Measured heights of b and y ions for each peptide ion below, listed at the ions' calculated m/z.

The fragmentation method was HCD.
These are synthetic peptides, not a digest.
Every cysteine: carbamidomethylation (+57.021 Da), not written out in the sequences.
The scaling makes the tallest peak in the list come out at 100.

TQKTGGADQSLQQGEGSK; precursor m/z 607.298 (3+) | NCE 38
(147.113,22) (y1)
(230.114,59) (b2)
(234.145,22) (y2)
(291.166,69) (y3)
(322.672,1) (b7++)
(367.177,2) (y7++)
(380.185,18) (b8++)
(420.209,19) (y4)
(444.215,8) (b9++)
(459.256,7) (b4)
(477.230,100) (y5)
(487.731,5) (b10++)
(516.278,4) (b5)
(531.265,6) (y10++)
(573.299,6) (b6)
(605.289,52) (y6)
(644.336,13) (b7)
(733.348,57) (y7)
(759.363,28) (b8)
(795.890,4) (y16++)
(846.432,40) (y8)
(887.422,6) (b9)
(933.464,42) (y9)
(974.454,8) (b10)
(1061.522,3) (y10)

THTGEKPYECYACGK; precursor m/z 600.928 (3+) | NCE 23
(239.114,36) (b2)
(340.162,5) (b3)
(522.243,3) (b9++)
(574.231,5) (y9++)
(731.310,19) (y12++)
(758.296,3) (y6)
(781.834,100) (y13++)
(887.339,2) (y7)
(1147.455,5) (y9)

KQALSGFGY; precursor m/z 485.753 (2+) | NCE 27
(182.081,88) (y1)
(239.103,100) (y2)
(257.161,3) (b2)
(328.198,6) (b3)
(366.706,1) (b7++)
(386.171,8) (y3)
(395.216,2) (b8++)
(441.282,13) (b4)
(443.193,2) (y4)
(528.314,7) (b5)
(530.225,7) (y5)
(585.336,29) (b6)
(643.309,3) (y6)
(732.404,56) (b7)
(789.425,48) (b8)

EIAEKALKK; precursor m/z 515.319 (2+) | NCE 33
(147.113,100) (y1)
(243.134,16) (b2)
(275.208,21) (y2)
(388.292,7) (y3)
(394.255,16) (y7++)
(450.797,16) (y8++)
(459.329,13) (y4)
(587.424,23) (y5)
(716.466,17) (y6)
(755.430,12) (b7)
(787.504,66) (y7)
(883.525,37) (b8)